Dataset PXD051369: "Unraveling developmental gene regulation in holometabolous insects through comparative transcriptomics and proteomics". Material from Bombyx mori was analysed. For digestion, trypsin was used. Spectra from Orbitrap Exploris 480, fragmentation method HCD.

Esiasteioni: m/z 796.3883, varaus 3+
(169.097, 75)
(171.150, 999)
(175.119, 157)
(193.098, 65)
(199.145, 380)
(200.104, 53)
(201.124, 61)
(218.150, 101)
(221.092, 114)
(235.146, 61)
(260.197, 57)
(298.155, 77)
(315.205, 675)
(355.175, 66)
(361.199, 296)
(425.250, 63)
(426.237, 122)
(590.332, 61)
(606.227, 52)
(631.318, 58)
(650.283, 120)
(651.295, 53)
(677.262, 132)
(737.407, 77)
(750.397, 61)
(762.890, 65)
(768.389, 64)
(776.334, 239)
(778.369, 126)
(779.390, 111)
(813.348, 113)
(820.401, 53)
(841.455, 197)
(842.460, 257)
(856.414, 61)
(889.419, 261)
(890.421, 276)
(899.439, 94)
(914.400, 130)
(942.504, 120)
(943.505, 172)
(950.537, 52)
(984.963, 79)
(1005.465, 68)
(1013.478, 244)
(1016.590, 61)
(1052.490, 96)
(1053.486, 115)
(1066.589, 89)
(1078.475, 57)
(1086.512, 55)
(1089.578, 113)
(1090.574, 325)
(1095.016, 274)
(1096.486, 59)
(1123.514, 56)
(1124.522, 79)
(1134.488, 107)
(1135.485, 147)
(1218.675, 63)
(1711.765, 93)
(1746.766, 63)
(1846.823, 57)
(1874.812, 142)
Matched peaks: y2 +AK (218.150), y3 +P (315.205), y5 +FQ (590.332), y6 +F (737.407), y12++ (762.890), y13++ +D (820.401), y15++ +SA (899.439), y17++ +GN (984.963), y18++ +G (1013.478), y19++ +Y (1095.016), b2 +VV (199.145), y2-NH3 (201.124), y4-H2O (425.250), y4-NH3 (426.237), y19-NH3++ (1086.512), b16-H2O++ (890.421), a2 (171.150), internal PA (169.097), internal YG-CO (193.098), internal YG (221.092)
Likeliest peptide: VVYGGNSADSTREQWFFQPAK
How sure: 0.99
Monoisotopic mass: 2386.1342 Da
Matched intensity: 44%
Observed mass: 2386.143 Da